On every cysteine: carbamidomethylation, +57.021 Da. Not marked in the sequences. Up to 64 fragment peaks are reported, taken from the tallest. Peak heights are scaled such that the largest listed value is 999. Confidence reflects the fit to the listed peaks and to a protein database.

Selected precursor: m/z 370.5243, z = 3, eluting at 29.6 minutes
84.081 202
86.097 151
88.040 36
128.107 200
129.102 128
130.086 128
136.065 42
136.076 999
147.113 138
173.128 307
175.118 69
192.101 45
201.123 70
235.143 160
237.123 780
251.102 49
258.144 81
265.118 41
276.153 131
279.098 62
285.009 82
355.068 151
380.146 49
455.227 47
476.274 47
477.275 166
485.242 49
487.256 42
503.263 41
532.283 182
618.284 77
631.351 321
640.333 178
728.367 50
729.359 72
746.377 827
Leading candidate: VTYDVNRDK
How sure: 0.99
Calculated mass: 1108.5513 Da; Precursor mass error: -0.2 ppm; Matched intensity: 72%; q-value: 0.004; Measured neutral mass: 1108.551 Da
Peaks accounted for:
84.081 202 immonium K-NH3
86.097 151 unassigned
88.040 36 immonium D
128.107 200 unassigned
129.102 128 y1-H2O
130.086 128 y1-NH3
136.065 42 unassigned
136.076 999 immonium Y
147.113 138 y1
173.128 307 a2
175.118 69 unassigned
192.101 45 unassigned
201.123 70 b2
235.143 160 unassigned
237.123 780 int. TY-CO
251.102 49 int. YD-CO
258.144 81 unassigned
265.118 41 int. TY
276.153 131 unassigned
279.098 62 int. YD
285.009 82 unassigned
355.068 151 unassigned
380.146 49 int. TYD
455.227 47 y7++
476.274 47 unassigned
477.275 166 unassigned
485.242 49 int. DVNR
487.256 42 unassigned
503.263 41 unassigned
532.283 182 y4
618.284 77 unassigned
631.351 321 y5
640.333 178 unassigned
728.367 50 y6-H2O
729.359 72 unassigned
746.377 827 y6

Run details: Digestion enzyme: trypsin. Measurements were performed with Q Exactive Plus as the instrument.